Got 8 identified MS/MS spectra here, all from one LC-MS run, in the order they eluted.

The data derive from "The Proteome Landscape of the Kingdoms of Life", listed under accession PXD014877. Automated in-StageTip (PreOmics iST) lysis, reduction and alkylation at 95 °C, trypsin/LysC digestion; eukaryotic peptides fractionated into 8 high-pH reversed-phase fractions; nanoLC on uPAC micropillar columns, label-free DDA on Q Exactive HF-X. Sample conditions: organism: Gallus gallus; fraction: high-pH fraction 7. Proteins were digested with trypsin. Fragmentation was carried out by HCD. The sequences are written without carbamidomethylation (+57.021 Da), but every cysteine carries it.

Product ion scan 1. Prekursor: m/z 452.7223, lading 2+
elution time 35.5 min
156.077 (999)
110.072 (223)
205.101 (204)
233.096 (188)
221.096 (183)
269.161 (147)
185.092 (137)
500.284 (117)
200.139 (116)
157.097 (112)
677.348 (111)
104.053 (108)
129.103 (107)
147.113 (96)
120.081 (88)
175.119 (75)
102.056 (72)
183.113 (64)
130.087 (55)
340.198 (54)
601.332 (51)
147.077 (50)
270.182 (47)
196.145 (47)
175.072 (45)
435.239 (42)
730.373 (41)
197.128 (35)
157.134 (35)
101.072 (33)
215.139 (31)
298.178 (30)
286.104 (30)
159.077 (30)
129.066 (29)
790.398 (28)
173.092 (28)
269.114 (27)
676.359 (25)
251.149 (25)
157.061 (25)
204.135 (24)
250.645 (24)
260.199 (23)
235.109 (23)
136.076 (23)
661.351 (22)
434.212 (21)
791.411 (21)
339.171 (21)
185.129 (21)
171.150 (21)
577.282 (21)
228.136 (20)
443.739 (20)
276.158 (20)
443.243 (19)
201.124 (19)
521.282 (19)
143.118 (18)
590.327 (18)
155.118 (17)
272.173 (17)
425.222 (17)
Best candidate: SSETPLDR
How sure: strong, 90%
Mods: none
Molecular formula: C36H61N11O16
Share of listed intensity explained: 12%
Organism: Gallus gallus
Measured neutral mass: 903.430 Da
Identified fragments:
156.077 (999) <n/a>
110.072 (223) <n/a>
205.101 (204) <n/a>
233.096 (188) <n/a>
221.096 (183) <n/a>
269.161 (147) <n/a>
185.092 (137) <n/a>
500.284 (117) <y4>
200.139 (116) <n/a>
157.097 (112) <n/a>
677.348 (111) <n/a>
104.053 (108) <n/a>
129.103 (107) <n/a>
147.113 (96) <n/a>
120.081 (88) <n/a>
175.119 (75) <y1>
102.056 (72) <immonium E>
183.113 (64) <n/a>
130.087 (55) <n/a>
340.198 (54) <n/a>
601.332 (51) <y5>
147.077 (50) <a2>
270.182 (47) <n/a>
196.145 (47) <n/a>
175.072 (45) <b2>
435.239 (42) <n/a>
730.373 (41) <y6>
197.128 (35) <n/a>
157.134 (35) <n/a>
101.072 (33) <n/a>
215.139 (31) <n/a>
298.178 (30) <n/a>
286.104 (30) <b3-H2O>
159.077 (30) <n/a>
129.066 (29) <n/a>
790.398 (28) <n/a>
173.092 (28) <n/a>
269.114 (27) <n/a>
676.359 (25) <n/a>
251.149 (25) <n/a>
157.061 (25) <b2-H2O>
204.135 (24) <n/a>
250.645 (24) <y4++>
260.199 (23) <n/a>
235.109 (23) <n/a>
136.076 (23) <n/a>
661.351 (22) <n/a>
434.212 (21) <n/a>
791.411 (21) <n/a>
339.171 (21) <n/a>
185.129 (21) <n/a>
171.150 (21) <n/a>
577.282 (21) <n/a>
228.136 (20) <n/a>
443.739 (20) <n/a>
276.158 (20) <n/a>
443.243 (19) <n/a>
201.124 (19) <n/a>
521.282 (19) <n/a>
143.118 (18) <n/a>
590.327 (18) <n/a>
155.118 (17) <n/a>
272.173 (17) <n/a>
425.222 (17) <n/a>

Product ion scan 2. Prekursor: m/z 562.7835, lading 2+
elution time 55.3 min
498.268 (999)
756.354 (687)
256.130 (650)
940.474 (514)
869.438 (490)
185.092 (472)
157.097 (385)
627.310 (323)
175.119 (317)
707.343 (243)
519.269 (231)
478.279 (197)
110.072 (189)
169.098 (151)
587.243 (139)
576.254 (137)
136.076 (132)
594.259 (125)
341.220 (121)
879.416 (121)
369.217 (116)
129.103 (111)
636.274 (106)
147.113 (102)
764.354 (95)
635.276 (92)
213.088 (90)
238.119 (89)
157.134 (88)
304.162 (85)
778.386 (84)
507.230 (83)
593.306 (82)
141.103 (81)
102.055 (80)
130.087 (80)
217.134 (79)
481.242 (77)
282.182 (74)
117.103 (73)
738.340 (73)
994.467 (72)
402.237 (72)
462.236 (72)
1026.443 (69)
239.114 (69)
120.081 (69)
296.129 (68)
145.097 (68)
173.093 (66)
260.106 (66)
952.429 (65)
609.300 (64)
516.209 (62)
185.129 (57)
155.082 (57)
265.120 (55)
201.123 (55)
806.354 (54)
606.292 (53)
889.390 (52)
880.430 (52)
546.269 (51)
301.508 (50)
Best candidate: SPALEEPPER
How sure: very strong, 99%
Mods: none
Molecular formula: C48H77N13O18
Share of listed intensity explained: 59%
Organism: Gallus gallus
Measured neutral mass: 1123.552 Da
Identified fragments:
498.268 (999) <y4>
756.354 (687) <y6>
256.130 (650) <b3>
940.474 (514) <y8>
869.438 (490) <y7>
185.092 (472) <b2>
157.097 (385) <a2>
627.310 (323) <n/a>
175.119 (317) <y1>
707.343 (243) <n/a>
519.269 (231) <y9++>
478.279 (197) <n/a>
110.072 (189) <n/a>
169.098 (151) <int(PA)>
587.243 (139) <n/a>
576.254 (137) <n/a>
136.076 (132) <n/a>
594.259 (125) <n/a>
341.220 (121) <a4>
879.416 (121) <n/a>
369.217 (116) <b4>
129.103 (111) <n/a>
636.274 (106) <n/a>
147.113 (102) <n/a>
764.354 (95) <n/a>
635.276 (92) <n/a>
213.088 (90) <n/a>
238.119 (89) <b3-H2O>
157.134 (88) <int(AL-CO)>
304.162 (85) <y2>
778.386 (84) <n/a>
507.230 (83) <n/a>
593.306 (82) <n/a>
141.103 (81) <int(PA-CO)>
102.055 (80) <immonium E>
130.087 (80) <n/a>
217.134 (79) <n/a>
481.242 (77) <y4-NH3>
282.182 (74) <int(PAL)>
117.103 (73) <n/a>
738.340 (73) <y6-H2O>
994.467 (72) <n/a>
402.237 (72) <n/a>
462.236 (72) <n/a>
1026.443 (69) <n/a>
239.114 (69) <n/a>
120.081 (69) <n/a>
296.129 (68) <n/a>
145.097 (68) <n/a>
173.093 (66) <n/a>
260.106 (66) <n/a>
952.429 (65) <n/a>
609.300 (64) <n/a>
516.209 (62) <n/a>
185.129 (57) <int(AL)>
155.082 (57) <n/a>
265.120 (55) <n/a>
201.123 (55) <n/a>
806.354 (54) <n/a>
606.292 (53) <n/a>
889.390 (52) <n/a>
880.430 (52) <n/a>
546.269 (51) <n/a>
301.508 (50) <n/a>

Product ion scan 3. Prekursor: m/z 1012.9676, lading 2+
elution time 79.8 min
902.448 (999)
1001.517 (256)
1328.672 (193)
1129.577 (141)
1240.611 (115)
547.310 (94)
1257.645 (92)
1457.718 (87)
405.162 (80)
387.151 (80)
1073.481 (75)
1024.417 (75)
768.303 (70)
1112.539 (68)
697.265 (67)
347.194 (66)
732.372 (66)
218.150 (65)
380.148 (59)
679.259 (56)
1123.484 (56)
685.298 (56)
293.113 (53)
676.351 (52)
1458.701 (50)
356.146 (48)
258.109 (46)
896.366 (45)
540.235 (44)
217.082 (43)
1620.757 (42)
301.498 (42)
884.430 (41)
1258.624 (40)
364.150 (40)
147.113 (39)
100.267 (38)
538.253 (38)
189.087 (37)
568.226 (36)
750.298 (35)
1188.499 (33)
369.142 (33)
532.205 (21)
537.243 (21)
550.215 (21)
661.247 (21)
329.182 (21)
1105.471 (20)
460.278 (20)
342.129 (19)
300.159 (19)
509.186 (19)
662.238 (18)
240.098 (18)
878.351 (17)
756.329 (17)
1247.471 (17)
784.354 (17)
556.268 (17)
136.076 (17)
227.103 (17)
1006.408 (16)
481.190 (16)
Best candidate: STSEYEAQQVPEESIEAK
How sure: very strong, 99%
Mods: none
Molecular formula: C85H133N21O36
Share of listed intensity explained: 83%
Organism: Gallus gallus
Measured neutral mass: 2023.921 Da
Identified fragments:
902.448 (999) <y8>
1001.517 (256) <y9>
1328.672 (193) <y12>
1129.577 (141) <y10>
1240.611 (115) <y11-NH3>
547.310 (94) <y5>
1257.645 (92) <y11>
1457.718 (87) <y13>
405.162 (80) <b4>
387.151 (80) <b4-H2O>
1073.481 (75) <n/a>
1024.417 (75) <b9>
768.303 (70) <b7>
1112.539 (68) <y10-NH3>
697.265 (67) <b6>
347.194 (66) <y3>
732.372 (66) <n/a>
218.150 (65) <y2>
380.148 (59) <int(SEY)>
679.259 (56) <b6-H2O>
1123.484 (56) <b10>
685.298 (56) <n/a>
293.113 (53) <int(EY)>
676.351 (52) <y6>
1458.701 (50) <n/a>
356.146 (48) <int(PEE)>
258.109 (46) <b3-H2O>
896.366 (45) <b8>
540.235 (44) <n/a>
217.082 (43) <int(SE)>
1620.757 (42) <y14>
301.498 (42) <n/a>
884.430 (41) <y8-H2O>
1258.624 (40) <n/a>
364.150 (40) <int(YEA)>
147.113 (39) <y1>
100.267 (38) <n/a>
538.253 (38) <n/a>
189.087 (37) <b2>
568.226 (36) <b5>
750.298 (35) <b7-H2O>
1188.499 (33) <n/a>
369.142 (33) <n/a>
532.205 (21) <n/a>
537.243 (21) <n/a>
550.215 (21) <b5-H2O>
661.247 (21) <n/a>
329.182 (21) <y3-H2O>
1105.471 (20) <b10-H2O>
460.278 (20) <y4>
342.129 (19) <n/a>
300.159 (19) <n/a>
509.186 (19) <int(SEYE)>
662.238 (18) <n/a>
240.098 (18) <n/a>
878.351 (17) <b8-H2O>
756.329 (17) <n/a>
1247.471 (17) <n/a>
784.354 (17) <n/a>
556.268 (17) <n/a>
136.076 (17) <immonium Y>
227.103 (17) <int(PE)>
1006.408 (16) <b9-H2O>
481.190 (16) <int(TSEY)>

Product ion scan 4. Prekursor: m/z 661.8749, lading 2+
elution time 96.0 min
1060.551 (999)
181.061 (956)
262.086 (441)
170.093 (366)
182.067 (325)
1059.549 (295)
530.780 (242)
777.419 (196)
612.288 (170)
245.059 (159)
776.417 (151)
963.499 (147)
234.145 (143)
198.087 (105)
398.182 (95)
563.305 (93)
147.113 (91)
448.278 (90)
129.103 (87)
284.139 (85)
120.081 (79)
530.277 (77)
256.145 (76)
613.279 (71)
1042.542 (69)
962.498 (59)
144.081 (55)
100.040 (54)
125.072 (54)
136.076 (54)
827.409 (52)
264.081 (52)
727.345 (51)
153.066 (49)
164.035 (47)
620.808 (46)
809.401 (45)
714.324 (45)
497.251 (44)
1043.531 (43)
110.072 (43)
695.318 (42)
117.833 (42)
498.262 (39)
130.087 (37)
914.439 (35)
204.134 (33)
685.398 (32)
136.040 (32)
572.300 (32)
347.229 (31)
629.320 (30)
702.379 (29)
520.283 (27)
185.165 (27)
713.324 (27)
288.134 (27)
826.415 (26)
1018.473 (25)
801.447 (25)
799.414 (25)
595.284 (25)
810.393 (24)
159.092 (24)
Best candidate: LGITHVLNAAEGK
How sure: strong, 90%
Mods: none
Molecular formula: C58H99N17O18
Share of listed intensity explained: 5%
Organism: Gallus gallus
Measured neutral mass: 1321.735 Da
Identified fragments:
1060.551 (999) <n/a>
181.061 (956) <n/a>
262.086 (441) <n/a>
170.093 (366) <n/a>
182.067 (325) <n/a>
1059.549 (295) <n/a>
530.780 (242) <n/a>
777.419 (196) <n/a>
612.288 (170) <n/a>
245.059 (159) <n/a>
776.417 (151) <n/a>
963.499 (147) <n/a>
234.145 (143) <n/a>
198.087 (105) <n/a>
398.182 (95) <n/a>
563.305 (93) <n/a>
147.113 (91) <y1>
448.278 (90) <n/a>
129.103 (87) <y1-H2O>
284.139 (85) <n/a>
120.081 (79) <n/a>
530.277 (77) <n/a>
256.145 (76) <n/a>
613.279 (71) <n/a>
1042.542 (69) <n/a>
962.498 (59) <n/a>
144.081 (55) <n/a>
100.040 (54) <n/a>
125.072 (54) <n/a>
136.076 (54) <n/a>
827.409 (52) <n/a>
264.081 (52) <n/a>
727.345 (51) <n/a>
153.066 (49) <n/a>
164.035 (47) <n/a>
620.808 (46) <n/a>
809.401 (45) <n/a>
714.324 (45) <n/a>
497.251 (44) <n/a>
1043.531 (43) <n/a>
110.072 (43) <immonium H>
695.318 (42) <n/a>
117.833 (42) <n/a>
498.262 (39) <n/a>
130.087 (37) <y1-NH3>
914.439 (35) <n/a>
204.134 (33) <y2>
685.398 (32) <n/a>
136.040 (32) <n/a>
572.300 (32) <n/a>
347.229 (31) <n/a>
629.320 (30) <n/a>
702.379 (29) <y7>
520.283 (27) <y10++>
185.165 (27) <n/a>
713.324 (27) <n/a>
288.134 (27) <n/a>
826.415 (26) <n/a>
1018.473 (25) <n/a>
801.447 (25) <y8>
799.414 (25) <n/a>
595.284 (25) <n/a>
810.393 (24) <n/a>
159.092 (24) <n/a>
Further peaks fit a co-eluting peptide: NM[Oxidation]PWNVDTLSK, charge 2, m/z 660.82; its peaks: 234.145 = y2; 262.086 = b2; 347.229 = y3; 448.278 = y4; 563.305 = y5; 776.417 = y7; 962.498 = y8; 1059.549 = y9

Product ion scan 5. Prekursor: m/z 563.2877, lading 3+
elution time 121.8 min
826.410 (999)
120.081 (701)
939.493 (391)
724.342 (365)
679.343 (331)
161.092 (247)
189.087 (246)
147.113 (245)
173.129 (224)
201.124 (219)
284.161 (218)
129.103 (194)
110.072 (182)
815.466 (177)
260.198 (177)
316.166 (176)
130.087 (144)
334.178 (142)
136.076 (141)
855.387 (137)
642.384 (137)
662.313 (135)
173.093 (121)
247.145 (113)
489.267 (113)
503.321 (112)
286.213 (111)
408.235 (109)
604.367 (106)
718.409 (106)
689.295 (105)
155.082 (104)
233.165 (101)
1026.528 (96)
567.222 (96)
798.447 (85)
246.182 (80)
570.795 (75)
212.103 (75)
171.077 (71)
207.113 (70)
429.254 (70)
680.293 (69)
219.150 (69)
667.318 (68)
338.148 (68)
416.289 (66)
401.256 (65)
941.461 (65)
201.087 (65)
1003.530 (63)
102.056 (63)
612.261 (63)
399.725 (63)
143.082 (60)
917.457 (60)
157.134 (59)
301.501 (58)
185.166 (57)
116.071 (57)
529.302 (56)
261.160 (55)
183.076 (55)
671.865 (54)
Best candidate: EAFSLHGMPNTSGLVK
How sure: very strong, 99%
Mods: none
Molecular formula: C74H118N20O23S
Share of listed intensity explained: 36%
Organism: Gallus gallus
Measured neutral mass: 1686.841 Da
Identified fragments:
826.410 (999) <n/a>
120.081 (701) <immonium F>
939.493 (391) <n/a>
724.342 (365) <b7-H2O>
679.343 (331) <n/a>
161.092 (247) <n/a>
189.087 (246) <n/a>
147.113 (245) <y1>
173.129 (224) <n/a>
201.124 (219) <n/a>
284.161 (218) <n/a>
129.103 (194) <y1-H2O>
110.072 (182) <immonium H>
815.466 (177) <y8>
260.198 (177) <n/a>
316.166 (176) <n/a>
130.087 (144) <y1-NH3>
334.178 (142) <n/a>
136.076 (141) <n/a>
855.387 (137) <b8-H2O>
642.384 (137) <n/a>
662.313 (135) <n/a>
173.093 (121) <a2>
247.145 (113) <n/a>
489.267 (113) <n/a>
503.321 (112) <y5>
286.213 (111) <n/a>
408.235 (109) <y8++>
604.367 (106) <y6>
718.409 (106) <y7>
689.295 (105) <n/a>
155.082 (104) <n/a>
233.165 (101) <n/a>
1026.528 (96) <n/a>
567.222 (96) <n/a>
798.447 (85) <n/a>
246.182 (80) <y2>
570.795 (75) <y11++>
212.103 (75) <n/a>
171.077 (71) <n/a>
207.113 (70) <n/a>
429.254 (70) <n/a>
680.293 (69) <n/a>
219.150 (69) <n/a>
667.318 (68) <b6-H2O>
338.148 (68) <n/a>
416.289 (66) <y4>
401.256 (65) <n/a>
941.461 (65) <n/a>
201.087 (65) <b2>
1003.530 (63) <y10>
102.056 (63) <a1>
612.261 (63) <n/a>
399.725 (63) <y8-NH3++>
143.082 (60) <n/a>
917.457 (60) <n/a>
157.134 (59) <n/a>
301.501 (58) <n/a>
185.166 (57) <n/a>
116.071 (57) <n/a>
529.302 (56) <n/a>
261.160 (55) <n/a>
183.076 (55) <b2-H2O>
671.865 (54) <n/a>

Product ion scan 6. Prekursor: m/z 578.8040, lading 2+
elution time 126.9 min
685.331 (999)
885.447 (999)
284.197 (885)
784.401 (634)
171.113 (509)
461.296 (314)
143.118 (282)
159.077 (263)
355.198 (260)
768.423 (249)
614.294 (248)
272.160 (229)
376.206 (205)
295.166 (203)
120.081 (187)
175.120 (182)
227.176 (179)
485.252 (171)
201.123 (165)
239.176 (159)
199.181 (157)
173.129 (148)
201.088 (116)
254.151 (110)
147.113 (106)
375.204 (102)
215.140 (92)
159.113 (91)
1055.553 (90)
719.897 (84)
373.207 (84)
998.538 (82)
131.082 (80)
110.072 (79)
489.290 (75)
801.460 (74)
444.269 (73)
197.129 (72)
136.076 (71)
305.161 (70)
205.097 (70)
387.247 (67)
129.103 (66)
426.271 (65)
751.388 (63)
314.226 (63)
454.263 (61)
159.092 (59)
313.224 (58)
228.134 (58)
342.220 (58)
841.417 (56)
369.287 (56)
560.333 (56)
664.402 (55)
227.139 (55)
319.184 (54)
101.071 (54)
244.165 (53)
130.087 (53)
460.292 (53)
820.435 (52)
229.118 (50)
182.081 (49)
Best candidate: SALTVAEYFR
How sure: very strong, 99%
Mods: none
Molecular formula: C53H81N13O16
Share of listed intensity explained: 58%
Measured neutral mass: 1155.593 Da
Identified fragments:
685.331 (999) <y5>
885.447 (999) <y7>
284.197 (885) <n/a>
784.401 (634) <y6>
171.113 (509) <int(VA)>
461.296 (314) <n/a>
143.118 (282) <int(VA-CO)>
159.077 (263) <b2>
355.198 (260) <b4-H2O>
768.423 (249) <n/a>
614.294 (248) <y4>
272.160 (229) <b3>
376.206 (205) <n/a>
295.166 (203) <n/a>
120.081 (187) <immonium F>
175.120 (182) <y1>
227.176 (179) <n/a>
485.252 (171) <y3>
201.123 (165) <int(TV)>
239.176 (159) <n/a>
199.181 (157) <n/a>
173.129 (148) <int(TV-CO)>
201.088 (116) <int(AE)>
254.151 (110) <b3-H2O>
147.113 (106) <n/a>
375.204 (102) <n/a>
215.140 (92) <int(LT)>
159.113 (91) <n/a>
1055.553 (90) <n/a>
719.897 (84) <n/a>
373.207 (84) <b4>
998.538 (82) <y8>
131.082 (80) <a2>
110.072 (79) <n/a>
489.290 (75) <n/a>
801.460 (74) <n/a>
444.269 (73) <n/a>
197.129 (72) <int(LT-H2O)>
136.076 (71) <immonium Y>
305.161 (70) <y2-NH3>
205.097 (70) <n/a>
387.247 (67) <n/a>
129.103 (66) <n/a>
426.271 (65) <n/a>
751.388 (63) <n/a>
314.226 (63) <n/a>
454.263 (61) <b5-H2O>
159.092 (59) <n/a>
313.224 (58) <n/a>
228.134 (58) <n/a>
342.220 (58) <n/a>
841.417 (56) <n/a>
369.287 (56) <n/a>
560.333 (56) <n/a>
664.402 (55) <n/a>
227.139 (55) <n/a>
319.184 (54) <n/a>
101.071 (54) <n/a>
244.165 (53) <a3>
130.087 (53) <n/a>
460.292 (53) <n/a>
820.435 (52) <n/a>
229.118 (50) <n/a>
182.081 (49) <n/a>

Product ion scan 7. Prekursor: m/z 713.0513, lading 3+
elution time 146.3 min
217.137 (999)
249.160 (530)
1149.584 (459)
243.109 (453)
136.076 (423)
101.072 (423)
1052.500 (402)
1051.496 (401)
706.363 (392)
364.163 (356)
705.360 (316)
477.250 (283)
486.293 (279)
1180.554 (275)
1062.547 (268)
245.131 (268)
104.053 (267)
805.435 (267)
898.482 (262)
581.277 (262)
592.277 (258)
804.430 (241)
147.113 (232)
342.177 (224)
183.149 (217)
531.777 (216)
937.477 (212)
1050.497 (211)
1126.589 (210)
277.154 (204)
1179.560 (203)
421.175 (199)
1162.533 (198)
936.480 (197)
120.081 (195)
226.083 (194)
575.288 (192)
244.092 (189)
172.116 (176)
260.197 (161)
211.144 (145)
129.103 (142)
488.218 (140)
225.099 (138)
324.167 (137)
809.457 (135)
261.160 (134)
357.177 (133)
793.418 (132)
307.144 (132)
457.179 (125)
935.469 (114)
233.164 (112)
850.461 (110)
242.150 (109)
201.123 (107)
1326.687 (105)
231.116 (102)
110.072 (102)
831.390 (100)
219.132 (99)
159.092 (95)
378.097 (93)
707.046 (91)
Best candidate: QNVPLSTATVSMVHSVPELK
How sure: strong, 90%
Mods: none
Molecular formula: C93H157N25O30S
Share of listed intensity explained: 25%
Organism: Gallus gallus
Measured neutral mass: 2136.132 Da
Identified fragments:
217.137 (999) <n/a>
249.160 (530) <n/a>
1149.584 (459) <n/a>
243.109 (453) <b2>
136.076 (423) <n/a>
101.072 (423) <a1>
1052.500 (402) <n/a>
1051.496 (401) <n/a>
706.363 (392) <n/a>
364.163 (356) <n/a>
705.360 (316) <n/a>
477.250 (283) <n/a>
486.293 (279) <y4>
1180.554 (275) <n/a>
1062.547 (268) <n/a>
245.131 (268) <n/a>
104.053 (267) <immonium M>
805.435 (267) <n/a>
898.482 (262) <y17++>
581.277 (262) <n/a>
592.277 (258) <n/a>
804.430 (241) <n/a>
147.113 (232) <y1>
342.177 (224) <b3>
183.149 (217) <n/a>
531.777 (216) <n/a>
937.477 (212) <n/a>
1050.497 (211) <n/a>
1126.589 (210) <y10>
277.154 (204) <n/a>
1179.560 (203) <n/a>
421.175 (199) <n/a>
1162.533 (198) <n/a>
936.480 (197) <n/a>
120.081 (195) <n/a>
226.083 (194) <b2-NH3>
575.288 (192) <n/a>
244.092 (189) <n/a>
172.116 (176) <n/a>
260.197 (161) <y2>
211.144 (145) <n/a>
129.103 (142) <y1-H2O>
488.218 (140) <n/a>
225.099 (138) <b2-H2O>
324.167 (137) <b3-H2O>
809.457 (135) <y7>
261.160 (134) <n/a>
357.177 (133) <n/a>
793.418 (132) <y15++>
307.144 (132) <n/a>
457.179 (125) <n/a>
935.469 (114) <n/a>
233.164 (112) <n/a>
850.461 (110) <n/a>
242.150 (109) <n/a>
201.123 (107) <n/a>
1326.687 (105) <n/a>
231.116 (102) <n/a>
110.072 (102) <immonium H>
831.390 (100) <n/a>
219.132 (99) <n/a>
159.092 (95) <n/a>
378.097 (93) <n/a>
707.046 (91) <parent-H2O+++>
Further peaks fit a co-eluting peptide: MLQDMVLDIGCK, charge 2, m/z 711.84; its peaks: 245.131 = b2; 307.144 = y2; 364.163 = y3; 477.250 = y4; 488.218 = b4; 592.277 = y5; 705.360 = y6; 804.430 = y7; 935.469 = y8; 1050.497 = y9

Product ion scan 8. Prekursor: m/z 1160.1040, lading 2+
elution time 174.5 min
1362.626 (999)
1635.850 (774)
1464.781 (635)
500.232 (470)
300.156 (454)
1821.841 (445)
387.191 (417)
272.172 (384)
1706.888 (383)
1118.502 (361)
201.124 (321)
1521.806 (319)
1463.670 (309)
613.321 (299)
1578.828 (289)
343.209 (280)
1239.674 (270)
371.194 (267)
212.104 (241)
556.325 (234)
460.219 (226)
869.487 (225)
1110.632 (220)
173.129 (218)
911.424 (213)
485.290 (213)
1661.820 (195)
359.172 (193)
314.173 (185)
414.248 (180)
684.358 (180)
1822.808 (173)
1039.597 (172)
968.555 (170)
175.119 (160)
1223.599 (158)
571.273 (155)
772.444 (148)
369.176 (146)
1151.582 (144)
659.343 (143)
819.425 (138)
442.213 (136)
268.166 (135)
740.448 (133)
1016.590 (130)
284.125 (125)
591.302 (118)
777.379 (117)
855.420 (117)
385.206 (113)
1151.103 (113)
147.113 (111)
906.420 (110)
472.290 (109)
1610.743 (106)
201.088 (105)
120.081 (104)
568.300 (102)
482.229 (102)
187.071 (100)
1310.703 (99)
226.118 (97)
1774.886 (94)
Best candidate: DALAELAGGGPGAEAAVEALAAAAPR
How sure: very strong, 99%
Mods: none
Molecular formula: C99H163N29O35
Share of listed intensity explained: 54%
Organism: Gallus gallus
Measured neutral mass: 2318.193 Da
Identified fragments:
1362.626 (999) <n/a>
1635.850 (774) <y19>
1464.781 (635) <y16>
500.232 (470) <b5>
300.156 (454) <b3>
1821.841 (445) <n/a>
387.191 (417) <n/a>
272.172 (384) <y2>
1706.888 (383) <y20>
1118.502 (361) <n/a>
201.124 (321) <n/a>
1521.806 (319) <y17>
1463.670 (309) <n/a>
613.321 (299) <b6>
1578.828 (289) <y18>
343.209 (280) <y3>
1239.674 (270) <y13>
371.194 (267) <b4>
212.104 (241) <int(GGP)>
556.325 (234) <y6>
460.219 (226) <n/a>
869.487 (225) <y9>
1110.632 (220) <y12>
173.129 (218) <n/a>
911.424 (213) <n/a>
485.290 (213) <n/a>
1661.820 (195) <n/a>
359.172 (193) <n/a>
314.173 (185) <int(LAE)>
414.248 (180) <y4>
684.358 (180) <b7>
1822.808 (173) <n/a>
1039.597 (172) <y11>
968.555 (170) <y10>
175.119 (160) <y1>
1223.599 (158) <n/a>
571.273 (155) <n/a>
772.444 (148) <n/a>
369.176 (146) <n/a>
1151.582 (144) <parent-NH3++>
659.343 (143) <n/a>
819.425 (138) <n/a>
442.213 (136) <n/a>
268.166 (135) <n/a>
740.448 (133) <y8>
1016.590 (130) <n/a>
284.125 (125) <n/a>
591.302 (118) <n/a>
777.379 (117) <n/a>
855.420 (117) <b10>
385.206 (113) <int(ALAE)>
1151.103 (113) <parent-H2O++>
147.113 (111) <n/a>
906.420 (110) <n/a>
472.290 (109) <n/a>
1610.743 (106) <n/a>
201.088 (105) <int(AE)>
120.081 (104) <n/a>
568.300 (102) <n/a>
482.229 (102) <b5-H2O>
187.071 (100) <b2>
1310.703 (99) <y14>
226.118 (97) <int(PGA)>
1774.886 (94) <n/a>
Further peaks fit a co-eluting peptide: SLADLPNFTPFPDEWTVEDK, charge 2, m/z 1161.05; its peaks: 147.113 = y1; 201.124 = b2; 387.191 = b4; 591.302 = y5; 777.379 = y6; 906.420 = y7; 1118.502 = y9; 1362.626 = y11; 1463.670 = y12; 1610.743 = y13; 1821.841 = y15